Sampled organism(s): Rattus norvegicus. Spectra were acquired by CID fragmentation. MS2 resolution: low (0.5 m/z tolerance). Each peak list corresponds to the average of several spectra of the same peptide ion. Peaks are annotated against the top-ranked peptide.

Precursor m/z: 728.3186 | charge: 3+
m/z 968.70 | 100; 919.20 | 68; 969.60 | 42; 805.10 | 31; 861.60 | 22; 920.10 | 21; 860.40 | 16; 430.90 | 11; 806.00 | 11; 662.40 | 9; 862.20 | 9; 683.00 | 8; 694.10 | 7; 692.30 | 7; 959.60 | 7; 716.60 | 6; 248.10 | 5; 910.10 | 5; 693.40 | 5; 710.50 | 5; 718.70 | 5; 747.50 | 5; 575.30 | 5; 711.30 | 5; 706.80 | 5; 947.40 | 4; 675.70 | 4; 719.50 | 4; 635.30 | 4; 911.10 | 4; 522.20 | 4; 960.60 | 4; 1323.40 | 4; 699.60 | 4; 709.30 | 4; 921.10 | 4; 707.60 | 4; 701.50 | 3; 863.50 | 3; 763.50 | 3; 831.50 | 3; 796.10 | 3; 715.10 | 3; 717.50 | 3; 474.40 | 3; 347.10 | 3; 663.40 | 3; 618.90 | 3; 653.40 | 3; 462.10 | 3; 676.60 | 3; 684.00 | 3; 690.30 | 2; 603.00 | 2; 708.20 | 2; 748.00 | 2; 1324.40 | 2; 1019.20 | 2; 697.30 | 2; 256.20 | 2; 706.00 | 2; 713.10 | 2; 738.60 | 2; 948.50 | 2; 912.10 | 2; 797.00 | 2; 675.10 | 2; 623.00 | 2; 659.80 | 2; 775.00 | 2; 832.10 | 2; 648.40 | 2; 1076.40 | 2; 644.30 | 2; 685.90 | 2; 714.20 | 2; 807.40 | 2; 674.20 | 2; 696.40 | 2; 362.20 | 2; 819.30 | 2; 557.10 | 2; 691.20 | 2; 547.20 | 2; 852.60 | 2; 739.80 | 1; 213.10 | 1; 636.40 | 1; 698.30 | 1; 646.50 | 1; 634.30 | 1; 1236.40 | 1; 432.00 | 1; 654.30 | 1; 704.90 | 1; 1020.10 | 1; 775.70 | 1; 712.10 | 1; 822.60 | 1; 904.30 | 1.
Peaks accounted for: 522.20 -> y4, 635.30 -> y5 +L, 763.50 -> y6 +Q, 860.40 -> y7 +P, 430.90 -> y7++, 947.40 -> y8 +S, 603.00 -> y10++ +KE, 683.00 -> y11++ +C(cam), 747.50 -> y12++ +E, 805.10 -> y13++ +D, 861.60 -> y14++ +I, 919.20 -> y15++ +D, 968.70 -> y16++ +V, 248.10 -> b2 +SC(cam), 347.10 -> b3 +V, 462.10 -> b4 +D, 575.30 -> b5 +I, 690.30 -> b6 +D, 618.90 -> b10++, 1323.40 -> b11 +S, 662.40 -> b11++, 831.50 -> b14++ +PQL, 636.40 -> y5 isotope, 948.50 -> y8 isotope, 1324.40 -> b11 isotope
Proposed sequence: SC(cam)VDIDEC(cam)KESPQLC(cam)SQK
Assignment confidence: very strong, 99%
Theoretical neutral mass: 2181.9341 Da | Explained intensity: 54% | Cleavages seen: 12 of 17 | Protein: Low-density lipoprotein receptor-related protein 2 (Lrp2, P98158) | Species: Rattus norvegicus | Residues whose order the peaks leave open: S1-C2, K9-E10, C15-K18